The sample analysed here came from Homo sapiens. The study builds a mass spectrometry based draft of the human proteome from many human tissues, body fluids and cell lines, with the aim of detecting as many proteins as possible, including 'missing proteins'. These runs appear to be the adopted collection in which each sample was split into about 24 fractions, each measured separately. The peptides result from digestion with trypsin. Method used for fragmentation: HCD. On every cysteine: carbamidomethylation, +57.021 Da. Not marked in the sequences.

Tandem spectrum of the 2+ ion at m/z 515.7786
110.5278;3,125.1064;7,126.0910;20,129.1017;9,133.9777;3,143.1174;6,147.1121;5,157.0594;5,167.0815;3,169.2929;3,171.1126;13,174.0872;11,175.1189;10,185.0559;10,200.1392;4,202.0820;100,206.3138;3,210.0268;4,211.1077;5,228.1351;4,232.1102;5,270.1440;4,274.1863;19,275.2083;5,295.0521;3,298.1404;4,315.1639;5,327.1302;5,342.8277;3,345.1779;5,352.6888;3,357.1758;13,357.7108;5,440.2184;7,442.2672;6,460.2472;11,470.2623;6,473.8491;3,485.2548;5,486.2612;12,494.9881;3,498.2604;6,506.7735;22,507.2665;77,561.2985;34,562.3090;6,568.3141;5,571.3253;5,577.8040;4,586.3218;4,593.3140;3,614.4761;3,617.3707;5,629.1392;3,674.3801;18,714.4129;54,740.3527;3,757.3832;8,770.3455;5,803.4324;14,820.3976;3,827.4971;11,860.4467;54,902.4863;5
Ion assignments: 143.1174 [a1], 171.1126 [b1], 175.1189 [y1], 200.1392 [a2], 211.1077 [b2-NH3], 228.1351 [b2], 274.1863 [y2], 357.1758 [b3], 442.2672 [a4], 460.2472 [y4], 470.2623 [b4], 506.7735 [p-H2O^2+], 507.2665 [p-NH3^2+], 561.2985 [y5], 674.3801 [y6], 740.3527 [b7-NH3], 757.3832 [b7], 803.4324 [y7], 860.4467 [y8]
Interpretation: [+42.0106]-KGEITGEVR
Conf.: tentative, 50%
Close rivals: [+42.0106]-KGELTGEVR, tentative, 50%
Neutral mass: 1029.543 Da